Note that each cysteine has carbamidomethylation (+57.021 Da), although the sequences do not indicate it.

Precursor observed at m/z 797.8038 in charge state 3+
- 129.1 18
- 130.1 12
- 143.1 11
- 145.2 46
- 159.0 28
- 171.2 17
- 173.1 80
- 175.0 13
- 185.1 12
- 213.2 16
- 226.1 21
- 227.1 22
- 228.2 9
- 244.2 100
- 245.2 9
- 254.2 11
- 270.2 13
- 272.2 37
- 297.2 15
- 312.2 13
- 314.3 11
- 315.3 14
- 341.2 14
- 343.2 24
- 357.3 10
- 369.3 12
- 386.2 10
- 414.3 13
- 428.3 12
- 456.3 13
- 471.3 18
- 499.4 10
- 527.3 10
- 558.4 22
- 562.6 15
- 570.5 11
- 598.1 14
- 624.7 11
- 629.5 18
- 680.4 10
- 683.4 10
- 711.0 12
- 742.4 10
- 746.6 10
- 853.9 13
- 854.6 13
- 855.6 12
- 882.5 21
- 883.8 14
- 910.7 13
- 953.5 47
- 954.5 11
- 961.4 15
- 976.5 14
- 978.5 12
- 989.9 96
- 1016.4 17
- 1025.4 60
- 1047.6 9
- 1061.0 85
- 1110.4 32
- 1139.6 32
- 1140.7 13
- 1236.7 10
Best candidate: TAVAAGTLLTRPDVVALIASGGLPK
Est. probability: 99%
Modifications: none | Mass error: -0.1 ppm | Protein match: Cyclic pyranopterin monophosphate synthase (moaC, A0R448) | Protein's organism: Mycolicibacterium smegmatis
Explained peaks: y1-H2O+ = 129.1, a2+ = 145.2, b2+ = 173.1, y2+ = 244.2, b3-H2O+ = 254.2, b3+ = 272.2, a4+ or y7++ = 315.3, b4+ = 343.2, y3+ = 357.3, a5+ = 386.2, y4+ or b5+ = 414.3, y9++ = 428.3, y5+ or b6+ = 471.3, y6+ = 558.4, y7+ = 629.5, y8+ = 742.4, y17++ = 853.9, y9+ = 855.6, y18++ = 910.7, y19++ or b20++ = 961.4, y20++ or b21++ = 989.9, y21++ = 1025.4, y22++ = 1061.0, y23++ = 1110.4

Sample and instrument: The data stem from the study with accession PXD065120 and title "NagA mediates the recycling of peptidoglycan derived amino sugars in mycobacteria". The material is from Mycolicibacterium smegmatis. Conditions of this sample: material: whole cells; medium: Middlebrook 7H9; time: mid-exponential phase (OD600 0.8); genotype: wild type. Proteins were subjected to digestion with trypsin. Instrument | Orbitrap Fusion. Fragment m/z values are accurate only to about 0.5.